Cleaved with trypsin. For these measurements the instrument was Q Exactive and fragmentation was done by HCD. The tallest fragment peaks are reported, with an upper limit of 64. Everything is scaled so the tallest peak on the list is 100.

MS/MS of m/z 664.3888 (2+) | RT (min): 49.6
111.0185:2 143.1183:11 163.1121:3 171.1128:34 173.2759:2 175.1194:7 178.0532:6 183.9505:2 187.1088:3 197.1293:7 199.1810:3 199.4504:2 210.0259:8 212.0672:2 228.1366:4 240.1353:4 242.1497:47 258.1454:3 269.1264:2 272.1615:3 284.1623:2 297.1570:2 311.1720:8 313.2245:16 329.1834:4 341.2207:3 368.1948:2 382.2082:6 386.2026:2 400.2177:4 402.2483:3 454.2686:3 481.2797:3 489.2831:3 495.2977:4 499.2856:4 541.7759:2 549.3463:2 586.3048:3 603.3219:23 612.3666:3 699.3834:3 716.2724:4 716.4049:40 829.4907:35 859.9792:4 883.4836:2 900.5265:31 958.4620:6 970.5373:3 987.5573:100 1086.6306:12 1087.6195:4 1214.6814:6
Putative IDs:
* LGAVSALINSNLR, 99%
PTMs: none
Share of listed intensity explained: 80%
Bond coverage: 11 of 12
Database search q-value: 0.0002
Measured neutral mass: 1326.763 Da
Order taken from the database: N11-L12
Fragment assignments: y1 175.1194, y3 402.2483, y4 489.2831, y5 603.3219, y6 716.4049, y7 829.4907, y8 900.5265, y9 987.5573, y10 1086.6306, y12 1214.6814, b2 171.1128, b3 242.1497, b4 341.2207, b6 499.2856, b7 612.3666, y6-NH3 699.3834, y9-NH3 970.5373, b6-H2O 481.2797, a2 143.1183, a4 313.2245, int. VS 187.1088, int. IN 228.1366, int. AVS-H2O 240.1353, int. AVS 258.1454, int. SAL 272.1615, int. AVSA 329.1834